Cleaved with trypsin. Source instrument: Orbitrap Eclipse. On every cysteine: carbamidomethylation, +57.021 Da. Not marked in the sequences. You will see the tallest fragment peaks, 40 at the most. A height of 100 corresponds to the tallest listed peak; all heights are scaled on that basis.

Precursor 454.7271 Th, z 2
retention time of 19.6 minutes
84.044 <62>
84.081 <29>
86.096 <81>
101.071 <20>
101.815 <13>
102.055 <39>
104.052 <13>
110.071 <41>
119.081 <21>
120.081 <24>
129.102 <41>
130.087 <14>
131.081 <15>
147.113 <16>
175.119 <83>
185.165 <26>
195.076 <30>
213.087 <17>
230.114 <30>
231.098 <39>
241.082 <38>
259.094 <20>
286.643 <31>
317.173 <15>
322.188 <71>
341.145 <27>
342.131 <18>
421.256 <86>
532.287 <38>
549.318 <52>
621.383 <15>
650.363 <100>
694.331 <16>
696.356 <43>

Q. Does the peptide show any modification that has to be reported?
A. Modifications to report: none.

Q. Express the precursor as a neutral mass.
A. By the relation M = (m/z − 1.00728) × 2, M is 907.440 Da.

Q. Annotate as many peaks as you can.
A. 175.119 is y1 +R, 322.188 is y2 +F, 421.256 is y3 +V, 549.318 is y4 +Q, 650.363 is y5 +T, 259.094 is b2 +EE, 532.287 is y4-NH3, 317.173 is y5-NH3^2+, 241.082 is b2-H2O, 342.131 is b3-H2O, 102.055 is a1, 231.098 is a2, 230.114 is internal-TQ, 84.044 is Imm-E-H2O, 101.071 is Imm-Q, 120.081 is Imm-F

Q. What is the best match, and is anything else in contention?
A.
* EETQVFR (almost certain, 99%)

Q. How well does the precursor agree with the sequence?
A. Theoretical m/z 454.7272; mass error -0.3 ppm.

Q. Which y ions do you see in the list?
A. y1, y2, y3, y4 and y5.

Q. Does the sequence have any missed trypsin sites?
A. No missed cleavages.